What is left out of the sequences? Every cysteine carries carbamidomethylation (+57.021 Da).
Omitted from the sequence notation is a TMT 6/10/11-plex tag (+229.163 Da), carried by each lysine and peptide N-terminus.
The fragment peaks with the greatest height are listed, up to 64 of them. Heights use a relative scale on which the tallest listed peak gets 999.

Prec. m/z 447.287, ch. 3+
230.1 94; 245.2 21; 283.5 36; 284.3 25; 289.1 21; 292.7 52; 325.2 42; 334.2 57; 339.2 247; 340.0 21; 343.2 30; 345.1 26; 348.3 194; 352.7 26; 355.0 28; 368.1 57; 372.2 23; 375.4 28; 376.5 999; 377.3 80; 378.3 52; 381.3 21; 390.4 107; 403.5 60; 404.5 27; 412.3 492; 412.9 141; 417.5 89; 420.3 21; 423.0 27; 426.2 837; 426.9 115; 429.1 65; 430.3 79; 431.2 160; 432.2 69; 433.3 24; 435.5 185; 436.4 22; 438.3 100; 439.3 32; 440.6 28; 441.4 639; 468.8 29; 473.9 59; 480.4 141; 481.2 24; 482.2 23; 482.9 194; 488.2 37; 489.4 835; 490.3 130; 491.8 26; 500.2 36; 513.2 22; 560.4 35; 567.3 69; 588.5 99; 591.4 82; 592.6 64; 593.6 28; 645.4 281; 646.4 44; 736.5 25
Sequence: LHSQGVLK 0.99
Modifications: only the fixed ones | Calculated monoisotopic mass: 1338.8389 Da | Matched intensity: 64% | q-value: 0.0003 | Protein: Gamma-tubulin complex component 3 (TUBGCP3, Q96CW5) | Protein positions: 81-88 | Measured neutral mass: 1338.839 Da | Stretches of unproven order: none
Annotated peaks: 339.2 (b4-H2O++), 343.2 (b1), 348.3 (b4++), 376.5 (y1 or b5++), 417.5 (b6-H2O++), 426.2 (b6++), 431.2 (y6++), 441.4 (prec-H2O+++), 480.4 (b2), 481.2 (b2 iso1), 482.9 (b7++), 489.4 (y2), 490.3 (y2 iso1), 567.3 (b3), 588.5 (y3), 645.4 (y4), 646.4 (y4 iso1)

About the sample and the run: Sample species: Homo sapiens. Sample details: fraction: 18. Protein digestion was performed with trypsin. Spectra were acquired by CID fragmentation; the instrument was Orbitrap Fusion Lumos. Fragment m/z values are accurate only to about 0.5.